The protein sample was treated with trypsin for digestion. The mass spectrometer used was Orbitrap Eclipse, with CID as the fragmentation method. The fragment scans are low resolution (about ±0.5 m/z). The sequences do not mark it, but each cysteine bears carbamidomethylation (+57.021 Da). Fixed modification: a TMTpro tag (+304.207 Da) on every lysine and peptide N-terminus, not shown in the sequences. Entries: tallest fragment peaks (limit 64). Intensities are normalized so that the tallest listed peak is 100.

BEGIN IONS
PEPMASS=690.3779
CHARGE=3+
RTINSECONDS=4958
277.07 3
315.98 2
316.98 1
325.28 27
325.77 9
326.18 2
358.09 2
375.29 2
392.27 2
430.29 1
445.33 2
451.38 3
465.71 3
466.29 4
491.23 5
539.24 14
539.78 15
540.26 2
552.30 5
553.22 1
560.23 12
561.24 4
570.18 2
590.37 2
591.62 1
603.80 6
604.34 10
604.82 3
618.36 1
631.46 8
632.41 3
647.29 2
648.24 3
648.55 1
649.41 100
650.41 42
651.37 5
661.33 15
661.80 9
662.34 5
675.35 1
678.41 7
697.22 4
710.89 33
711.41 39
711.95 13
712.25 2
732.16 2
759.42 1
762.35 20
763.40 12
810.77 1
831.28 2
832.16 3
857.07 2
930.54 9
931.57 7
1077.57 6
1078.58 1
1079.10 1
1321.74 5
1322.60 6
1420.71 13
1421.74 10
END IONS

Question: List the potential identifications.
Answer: WVGDPAFEDVPTK [0.99]

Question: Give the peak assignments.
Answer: {"649.41": "y3", "650.41": "y3 isotope", "710.89": "b10^2", "325.28": "y3^2", "762.35": "b4", "661.33": "b9^2", "539.78": "b7^2", "1420.71": "b10", "763.40": "b4 isotope", "1421.74": "b10 isotope", "930.54": "b6", "631.46": "y3-18", "603.80": "b8^2", "1077.57": "b7", "1321.74": "b9", "491.23": "b1", "552.30": "y2", "465.71": "b6^2", "451.38": "y1", "590.37": "b2", "553.22": "y2 isotope", "1078.58": "b7 isotope"}